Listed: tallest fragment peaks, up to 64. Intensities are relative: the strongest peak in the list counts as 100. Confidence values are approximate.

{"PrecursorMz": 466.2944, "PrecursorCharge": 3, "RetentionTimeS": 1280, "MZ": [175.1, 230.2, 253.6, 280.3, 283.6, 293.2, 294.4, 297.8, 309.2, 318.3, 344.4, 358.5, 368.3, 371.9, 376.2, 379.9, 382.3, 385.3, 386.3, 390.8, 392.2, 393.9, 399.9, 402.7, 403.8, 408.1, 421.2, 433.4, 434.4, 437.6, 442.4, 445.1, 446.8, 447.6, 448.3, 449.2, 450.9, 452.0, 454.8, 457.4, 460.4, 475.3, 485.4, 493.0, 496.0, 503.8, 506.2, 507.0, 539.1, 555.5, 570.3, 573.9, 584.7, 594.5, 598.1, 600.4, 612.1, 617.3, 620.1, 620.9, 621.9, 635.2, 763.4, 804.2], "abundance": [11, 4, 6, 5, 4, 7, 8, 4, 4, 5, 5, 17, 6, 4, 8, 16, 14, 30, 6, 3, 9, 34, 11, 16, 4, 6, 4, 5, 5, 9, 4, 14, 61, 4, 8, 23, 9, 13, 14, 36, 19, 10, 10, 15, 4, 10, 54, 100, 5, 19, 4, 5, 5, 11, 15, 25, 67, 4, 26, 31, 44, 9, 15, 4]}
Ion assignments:
y1 +R 175.1
y3 +PL 385.3
b1 2+ +[TMT6plex]-K[TMT6plex] 294.4
b2 2+ +Q 358.5
b3 2+ +A 393.9
b4 2+ +P 442.4
b5 2+ +E 507.0
b6 2+ +P 555.5
b7 2+ +L 612.1
y3-NH3 368.3
precursor-H2O 3+ 460.4
y3 13C 386.3
Potential peptides: {"[TMT6plex]-K[TMT6plex]QAPEPLR": "near certain"}
Modifications: a TMT 6/10/11-plex tag on the N-terminus and a TMT 6/10/11-plex tag on K1
Molecular formula: C57[13C]8H111N15[15N]2O16
Mass error: +0.7 ppm
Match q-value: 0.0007
Measured neutral mass: 1395.861 Da
Residues whose order the peaks leave open: none

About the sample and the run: Derived from Homo sapiens. Sample details: run type: fraction series; material: hiPSC-derived pancreatic endocrine cells and adult pancreatic islets (mixed in TMT pool); extract: basic pH reversed-phase peptide fraction. The peptides result from digestion with trypsin. Fragmentation by CID; spectra measured on Orbitrap Fusion. Fragment tolerance: 0.5 m/z.